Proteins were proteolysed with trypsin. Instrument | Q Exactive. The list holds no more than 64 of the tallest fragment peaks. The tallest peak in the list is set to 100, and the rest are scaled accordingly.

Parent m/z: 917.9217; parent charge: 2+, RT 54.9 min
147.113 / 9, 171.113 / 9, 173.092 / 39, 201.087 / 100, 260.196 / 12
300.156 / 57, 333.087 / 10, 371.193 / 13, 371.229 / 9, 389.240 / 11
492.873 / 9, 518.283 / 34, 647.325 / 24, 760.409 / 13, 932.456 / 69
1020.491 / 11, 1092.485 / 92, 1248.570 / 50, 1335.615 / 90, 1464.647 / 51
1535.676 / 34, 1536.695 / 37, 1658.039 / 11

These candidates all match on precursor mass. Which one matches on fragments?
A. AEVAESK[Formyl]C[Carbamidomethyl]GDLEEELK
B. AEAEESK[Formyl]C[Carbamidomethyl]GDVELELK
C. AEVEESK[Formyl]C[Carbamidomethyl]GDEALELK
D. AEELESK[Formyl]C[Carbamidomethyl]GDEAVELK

AEVAESK[Formyl]C[Carbamidomethyl]GDLEEELK, candidate A.

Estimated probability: 0.90
Fragment matches:
y(1)	147.113
internal VA	171.113
a(2)	173.092
b(2)	201.087
y(2)	260.196
b(3)	300.156
internal C[Carbamidomethyl]GD	333.087
b(4)	371.193
y(3)-H2O	371.229
y(3)	389.240
y(4)	518.283
y(5)	647.325
y(6)	760.409
y(8)	932.456
y(9)	1092.485
y(10)	1248.570
y(11)	1335.615
y(12)	1464.647
y(13)	1535.676